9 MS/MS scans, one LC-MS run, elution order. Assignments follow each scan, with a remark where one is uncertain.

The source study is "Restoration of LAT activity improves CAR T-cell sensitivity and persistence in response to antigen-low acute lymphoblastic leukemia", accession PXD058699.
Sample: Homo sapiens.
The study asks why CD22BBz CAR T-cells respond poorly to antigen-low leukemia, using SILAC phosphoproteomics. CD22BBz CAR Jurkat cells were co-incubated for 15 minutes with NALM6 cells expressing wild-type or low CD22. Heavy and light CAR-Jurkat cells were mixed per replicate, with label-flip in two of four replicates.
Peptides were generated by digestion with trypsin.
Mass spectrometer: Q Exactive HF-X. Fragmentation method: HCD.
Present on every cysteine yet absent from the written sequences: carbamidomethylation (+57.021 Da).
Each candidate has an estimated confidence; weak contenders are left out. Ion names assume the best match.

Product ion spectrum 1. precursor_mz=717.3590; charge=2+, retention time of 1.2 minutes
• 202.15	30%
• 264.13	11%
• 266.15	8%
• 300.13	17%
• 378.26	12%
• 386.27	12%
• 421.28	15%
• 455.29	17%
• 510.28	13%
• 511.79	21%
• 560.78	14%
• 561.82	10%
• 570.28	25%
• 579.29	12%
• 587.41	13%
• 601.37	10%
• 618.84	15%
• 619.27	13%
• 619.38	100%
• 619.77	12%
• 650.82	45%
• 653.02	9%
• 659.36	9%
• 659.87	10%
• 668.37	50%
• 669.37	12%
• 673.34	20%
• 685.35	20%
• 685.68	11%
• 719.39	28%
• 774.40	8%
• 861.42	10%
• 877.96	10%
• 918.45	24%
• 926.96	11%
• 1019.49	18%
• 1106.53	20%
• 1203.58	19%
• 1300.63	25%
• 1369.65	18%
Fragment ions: y4 378.26, y7 +PED 719.39, y11-NH3 1203.58, y11-H3PO4^2+ 561.82, y12-H3PO4^2+ 618.84, precursor-H3PO4^2+ 668.37
Peptide candidates: {"VNSTT[+79.9663]K[+4.0251]PEDGGLK[+4.0251]": "35%", "VNST[+79.9663]TK[+4.0251]PEDGGLK[+4.0251]": "25%", "VNS[+79.9663]TTK[+4.0251]PEDGGLK[+4.0251]": "25%"}
The doubt is over which residue is modified.

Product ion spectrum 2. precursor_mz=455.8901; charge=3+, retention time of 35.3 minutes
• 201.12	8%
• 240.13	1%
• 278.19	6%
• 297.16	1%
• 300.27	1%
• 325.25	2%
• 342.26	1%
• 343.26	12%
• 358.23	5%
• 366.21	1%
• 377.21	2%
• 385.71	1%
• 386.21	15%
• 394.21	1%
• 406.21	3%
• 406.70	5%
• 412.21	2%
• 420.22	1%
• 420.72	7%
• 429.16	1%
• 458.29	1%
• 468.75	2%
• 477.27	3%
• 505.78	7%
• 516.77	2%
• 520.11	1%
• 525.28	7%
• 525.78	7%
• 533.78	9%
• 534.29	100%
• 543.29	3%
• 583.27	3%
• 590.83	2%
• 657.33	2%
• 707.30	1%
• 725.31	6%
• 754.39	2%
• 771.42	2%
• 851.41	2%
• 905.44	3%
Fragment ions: y2 +R[+6.0201]R[+6.0201] 343.26, y3 +D 458.29, y6 +PSE 771.42, y6^2+ 386.21, y10^2+ 583.27, b2 +SL 201.12, y2-H2O 325.25, y5-NH3 657.33, y6-NH3 754.39, y6-H2O^2+ 377.21, y7-H3PO4^2+ 420.72, y8-H3PO4^2+ 477.27, y9-H3PO4^2+ 505.78, y10-H3PO4^2+ 534.29, y11-H3PO4^2+ 590.83, b3-H2O 240.13, b4-H2O 297.16, int. PSED 429.16
Peptide candidates: {"SLGGIS[+79.9663]PSEDR[+6.0201]R[+6.0201]": "99%"}
Mods: phosphorylation on S6, a heavy SILAC label on R11 and a heavy SILAC label on R12 | Molecular formula: C39[13C]12H89N18O23P | Precursor mass error: -0.3 ppm

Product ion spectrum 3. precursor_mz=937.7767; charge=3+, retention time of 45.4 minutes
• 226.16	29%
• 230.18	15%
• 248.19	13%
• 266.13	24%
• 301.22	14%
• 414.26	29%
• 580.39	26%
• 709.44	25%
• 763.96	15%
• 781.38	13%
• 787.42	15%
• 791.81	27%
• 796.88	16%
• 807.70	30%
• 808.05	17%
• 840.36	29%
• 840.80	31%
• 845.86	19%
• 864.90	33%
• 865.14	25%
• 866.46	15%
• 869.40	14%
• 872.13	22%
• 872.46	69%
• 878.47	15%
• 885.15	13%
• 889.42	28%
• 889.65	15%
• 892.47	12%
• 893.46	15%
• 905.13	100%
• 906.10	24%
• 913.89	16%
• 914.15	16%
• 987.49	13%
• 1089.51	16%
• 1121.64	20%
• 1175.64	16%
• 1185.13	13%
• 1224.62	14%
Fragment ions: y2 +PK[+4.0251] 248.19, y10 1121.64, b2 +HQ 266.13, b14^2+ 845.86, y2-H2O 230.18, y4-H3PO4 414.26, y14-H3PO4^2+ 763.96, y22-H3PO4^2+ 1224.62, b14-H3PO4^2+ 796.88, precursor-H3PO4^3+ 905.13
Peptide candidates: {"HQFGNHIEGS[+79.9663]PER[+6.0201]DPSPVPK[+4.0251]PS[+79.9663]PK[+4.0251]": "55%"}

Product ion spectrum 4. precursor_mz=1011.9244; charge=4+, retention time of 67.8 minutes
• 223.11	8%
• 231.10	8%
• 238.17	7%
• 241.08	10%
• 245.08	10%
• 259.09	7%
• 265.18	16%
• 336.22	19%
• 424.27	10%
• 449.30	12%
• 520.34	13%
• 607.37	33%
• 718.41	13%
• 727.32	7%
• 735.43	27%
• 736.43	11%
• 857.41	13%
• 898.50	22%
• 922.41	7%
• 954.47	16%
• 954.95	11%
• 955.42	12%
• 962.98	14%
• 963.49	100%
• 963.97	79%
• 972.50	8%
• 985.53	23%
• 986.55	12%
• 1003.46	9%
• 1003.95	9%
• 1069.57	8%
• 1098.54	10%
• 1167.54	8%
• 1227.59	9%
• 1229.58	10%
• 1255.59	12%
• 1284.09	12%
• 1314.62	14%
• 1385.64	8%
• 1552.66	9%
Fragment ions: y2 +NK[+4.0251] 265.18, y3 +A 336.22, y4 +L 449.30, y5 +A 520.34, y6 +S 607.37, y7 +Q 735.43, y8 +Y 898.50, y9 +S 985.53, y21^2+ 1255.59, y22^2+ +G 1284.09, b2 +EE 259.09, y7-NH3 718.41, b2-H2O 241.08, a2 231.10
Peptide candidates: {"EEEEK[+4.0251]ES[+79.9663]DSDSEGPIQYR[+6.0201]DEEDEDESYQSALANK[+4.0251]": "35%", "EEEEK[+4.0251]ESDS[+79.9663]DSEGPIQYR[+6.0201]DEEDEDESYQSALANK[+4.0251]": "30%", "EEEEK[+4.0251]ESDSDS[+79.9663]EGPIQYR[+6.0201]DEEDEDESYQSALANK[+4.0251]": "20%"}
The doubt is over which residue is modified.

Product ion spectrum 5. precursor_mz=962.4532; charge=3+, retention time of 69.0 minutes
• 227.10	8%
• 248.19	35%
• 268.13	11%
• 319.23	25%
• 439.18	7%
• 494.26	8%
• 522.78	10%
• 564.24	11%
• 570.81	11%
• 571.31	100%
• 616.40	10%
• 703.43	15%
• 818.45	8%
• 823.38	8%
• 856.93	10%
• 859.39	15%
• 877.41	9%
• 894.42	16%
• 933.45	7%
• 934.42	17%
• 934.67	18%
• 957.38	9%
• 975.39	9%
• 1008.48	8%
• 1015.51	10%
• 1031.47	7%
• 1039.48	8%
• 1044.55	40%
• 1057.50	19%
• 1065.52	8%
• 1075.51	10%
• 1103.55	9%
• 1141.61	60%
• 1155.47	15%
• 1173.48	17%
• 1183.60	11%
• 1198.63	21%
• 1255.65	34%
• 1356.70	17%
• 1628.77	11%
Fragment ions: y2 +PK[+4.0251] 248.19, y3 +A 319.23, y6 +PTV 616.40, y7 +S 703.43, y8 +D 818.45, y10 +PE 1044.55, y10^2+ 522.78, y11 +P 1141.61, y11^2+ 571.31, y12 +G 1198.63, y13 +G 1255.65, y14 +T 1356.70, y18^2+ 856.93, y23^2+ 1103.55, b10 975.39, b12 +PT 1173.48, b10-H3PO4 877.41, b10-H2O 957.38, b12-H3PO4 1075.51, b12-H2O 1155.47, int. PE 227.10, int. PPED 439.18, int. PPTPT 494.26
Peptide candidates: {"AGPEGTS[+79.9663]PPTPTPSTATGGPPEDSPTVAPK[+4.0251]": "75%", "AGPEGT[+79.9663]SPPTPTPSTATGGPPEDSPTVAPK[+4.0251]": "10%"}
The doubt is over which residue is modified.

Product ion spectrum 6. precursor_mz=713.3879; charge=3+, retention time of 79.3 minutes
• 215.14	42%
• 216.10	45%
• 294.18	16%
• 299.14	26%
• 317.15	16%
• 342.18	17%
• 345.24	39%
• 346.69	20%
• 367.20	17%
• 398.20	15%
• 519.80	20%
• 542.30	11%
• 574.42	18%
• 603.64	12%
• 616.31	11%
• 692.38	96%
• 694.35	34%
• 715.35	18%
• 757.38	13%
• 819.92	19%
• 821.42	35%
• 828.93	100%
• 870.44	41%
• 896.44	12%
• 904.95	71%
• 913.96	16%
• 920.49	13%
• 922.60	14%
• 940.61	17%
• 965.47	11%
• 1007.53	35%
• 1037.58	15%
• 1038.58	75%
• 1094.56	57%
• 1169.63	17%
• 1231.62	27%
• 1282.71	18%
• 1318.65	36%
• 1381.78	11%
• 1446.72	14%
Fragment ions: y3 +PPK[+4.0251] 345.24, y5 +PK[+4.0251] 574.42, y9 1038.58, y9^2+ 519.80, y10 +M 1169.63, y11 +L 1282.71, y12 +V 1381.78, b2 +SQ 216.10, b3 +T 317.15, b7 757.38, y9-H3PO4 940.61, b3-H2O 299.14, b4-H2O 398.20, int. VQN 342.18, int. PVST[+79.9663]PK[+4.0251] 694.35
Peptide candidates: {"SQTVQNVVLMPVST[+79.9663]PK[+4.0251]PPK[+4.0251]": "55%", "SQTVQNVVLMPVS[+79.9663]TPK[+4.0251]PPK[+4.0251]": "35%"}
The doubt is over which residue is modified.

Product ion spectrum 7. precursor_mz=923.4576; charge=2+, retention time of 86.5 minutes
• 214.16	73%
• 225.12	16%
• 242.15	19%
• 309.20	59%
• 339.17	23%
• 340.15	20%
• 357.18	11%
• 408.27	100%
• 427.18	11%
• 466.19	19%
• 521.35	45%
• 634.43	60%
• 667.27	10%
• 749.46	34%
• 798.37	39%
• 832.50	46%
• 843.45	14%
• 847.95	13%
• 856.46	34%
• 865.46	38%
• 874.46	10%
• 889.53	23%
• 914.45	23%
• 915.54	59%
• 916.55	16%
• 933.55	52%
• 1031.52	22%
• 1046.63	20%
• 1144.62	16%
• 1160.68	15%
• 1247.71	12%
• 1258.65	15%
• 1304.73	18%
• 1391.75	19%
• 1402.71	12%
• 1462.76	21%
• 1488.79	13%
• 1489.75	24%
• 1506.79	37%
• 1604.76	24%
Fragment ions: y2 +QR[+6.0201] 309.20, y3 +V 408.27, y4 +I 521.35, y5 +L 634.43, y6 +D 749.46, y8 +TT[+79.9663] 1031.52, y9 +L 1144.62, y10 +N 1258.65, y12 +GS 1402.71, y14 +DS 1604.76, b2 +QI 242.15, b3 +D 357.18, y7-H3PO4 832.50, y8-H3PO4 933.55, y9-H3PO4 1046.63, y10-H3PO4 1160.68, y11-H3PO4 1247.71, y12-H3PO4 1304.73, y13-H3PO4 1391.75, y14-H3PO4 1506.79, b2-NH3 225.12, b3-H2O 339.17, b3-NH3 340.15, b4-NH3 427.18, b8-NH3 798.37, a2 214.16, precursor-H3PO4^2+ 874.46, precursor-H2O^2+ 914.45
Peptide candidates: {"QIDSGSNLTT[+79.9663]DLIVQR[+6.0201]": "95%"}
Mods: phosphorylation on T10 and a heavy SILAC label on R16 | Molecular formula: C67[13C]6H127N22O31P | Precursor mass error: +1.6 ppm

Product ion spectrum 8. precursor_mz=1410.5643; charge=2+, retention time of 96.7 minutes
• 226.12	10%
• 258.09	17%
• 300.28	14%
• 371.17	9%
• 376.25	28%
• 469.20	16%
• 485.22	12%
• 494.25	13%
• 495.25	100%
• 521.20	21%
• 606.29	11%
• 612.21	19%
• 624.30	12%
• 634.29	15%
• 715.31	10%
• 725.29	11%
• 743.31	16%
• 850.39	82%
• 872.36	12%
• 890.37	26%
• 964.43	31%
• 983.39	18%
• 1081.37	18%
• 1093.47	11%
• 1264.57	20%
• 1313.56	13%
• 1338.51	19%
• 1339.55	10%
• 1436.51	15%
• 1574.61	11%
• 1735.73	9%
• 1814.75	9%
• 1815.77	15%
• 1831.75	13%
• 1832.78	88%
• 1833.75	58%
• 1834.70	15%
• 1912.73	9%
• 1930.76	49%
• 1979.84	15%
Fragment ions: y4 495.25, y5 +E 624.30, y7 +PE 850.39, y8 +N 964.43, y9 +E 1093.47, y12 +S[+79.9663]WQ 1574.61, y16 1930.76, b7 743.31, b8 +F 890.37, y5-H2O 606.29, y15-H3PO4 1735.73, y16-H3PO4 1832.78, y16-H2O 1912.73, y17-H3PO4 1979.84, b6-H2O 612.21, b7-H2O 725.29, b8-H2O 872.36, a7 715.31, int. PC 258.09, int. PCL 371.17, int. QENP 469.20
Peptide candidates: {"EEGGPCLFPGSDS[+79.9663]WQENPEEPCSK[+4.0251]": "85%"}
Mods: phosphorylation on S13 and a SILAC label on K24 | Molecular formula: C115H163[2H]4N30O47PS2 | Precursor mass error: +3.9 ppm

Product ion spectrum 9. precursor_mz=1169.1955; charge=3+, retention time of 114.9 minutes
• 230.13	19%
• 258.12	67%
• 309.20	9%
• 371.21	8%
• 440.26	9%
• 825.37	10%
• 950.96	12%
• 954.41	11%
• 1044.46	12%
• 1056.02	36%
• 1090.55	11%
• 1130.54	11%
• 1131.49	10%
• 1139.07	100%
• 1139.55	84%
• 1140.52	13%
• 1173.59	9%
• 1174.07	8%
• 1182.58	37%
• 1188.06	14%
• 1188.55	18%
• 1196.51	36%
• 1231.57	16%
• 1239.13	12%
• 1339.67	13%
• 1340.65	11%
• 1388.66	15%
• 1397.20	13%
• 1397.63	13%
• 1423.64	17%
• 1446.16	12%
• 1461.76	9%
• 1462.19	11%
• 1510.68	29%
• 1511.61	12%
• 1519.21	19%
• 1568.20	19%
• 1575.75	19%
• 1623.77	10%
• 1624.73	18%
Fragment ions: y2 +QR[+6.0201] 309.20, y6 825.37, y7 +E 954.41, y10 +GGQ 1196.51, y13 +GGL 1423.64, y14 +S 1510.68, y15 +L 1623.77, y17^2+ +R[+6.0201]D 950.96, y19^2+ +PL 1056.02, y22^2+ +SPS[+79.9663] 1231.57, y26^2+ 1446.16, y28^2+ +DE 1568.20, y29^2+ +L 1624.73, b2 +AW 258.12, b3 +L 371.21, b9 1044.46, y20-H3PO4^2+ 1090.55, y21-H3PO4^2+ 1139.07, y22-H3PO4^2+ 1182.58, y23-H3PO4^2+ 1239.13, y25-H3PO4^2+ 1339.67, y28-H3PO4^2+ 1519.21, y29-H3PO4^2+ 1575.75, a2 230.13
Peptide candidates: {"AWLDEDSNLSPS[+79.9663]PLR[+6.0201]DLSGGLGGQEEEEEQR[+6.0201]": "99%"}
Mods: phosphorylation on S12, a heavy SILAC label on R15 and a heavy SILAC label on R31 | Molecular formula: C130[13C]12H222N41O60P | Precursor mass error: -2.1 ppm